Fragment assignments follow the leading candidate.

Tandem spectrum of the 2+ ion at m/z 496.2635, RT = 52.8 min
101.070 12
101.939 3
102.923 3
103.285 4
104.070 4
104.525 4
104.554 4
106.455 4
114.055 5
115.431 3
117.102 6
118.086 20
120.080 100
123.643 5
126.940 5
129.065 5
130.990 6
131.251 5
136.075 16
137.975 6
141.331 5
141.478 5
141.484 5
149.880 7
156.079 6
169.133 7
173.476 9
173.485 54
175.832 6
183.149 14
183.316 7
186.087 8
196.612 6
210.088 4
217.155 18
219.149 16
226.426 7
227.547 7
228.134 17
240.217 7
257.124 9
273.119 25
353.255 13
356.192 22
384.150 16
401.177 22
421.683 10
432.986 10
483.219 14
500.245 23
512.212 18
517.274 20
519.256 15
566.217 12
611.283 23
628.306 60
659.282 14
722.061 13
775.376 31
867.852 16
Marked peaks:
118.086,y1 +V
217.155,y2 +V
228.134,b2 +VQ
356.192,b3 +Q
500.245,b5 +SG
628.306,b6 +Q
775.376,b7 +F
483.219,b5-NH3
611.283,b6-NH3
273.119,internal QSG
401.177,internal QQSG
101.070,Q immonium
120.080,F immonium
Putative peptide: VQQSGQFVV, probability 98%
PTMs: none; Chemical formula: C44H70N12O14; Calculated mass: 990.5134 Da; Mass error: -1.0 ppm; Explained intensity: 47%; Bond coverage: 6 of 8; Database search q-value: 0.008; Protein match: Protein Jumonji (JARID2, Q92833); Location: 1001-1009; Residues the ladder does not order: V1-Q2, S4-G5

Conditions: The biological material was derived from Homo sapiens. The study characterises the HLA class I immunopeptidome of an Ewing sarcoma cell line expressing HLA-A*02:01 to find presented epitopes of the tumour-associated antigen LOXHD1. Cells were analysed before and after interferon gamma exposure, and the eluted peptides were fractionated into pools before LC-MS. Sample conditions: run type: fraction series; strain: SK-N-MC expressing HLA-A*02:01; material: cells; health: Ewing sarcoma; treatment: untreated; extract: HLA class I peptides (bb7.2 immunoprecipitation); fraction: 6. Undigested sample; no protease applied. Spectra were acquired on Orbitrap Fusion.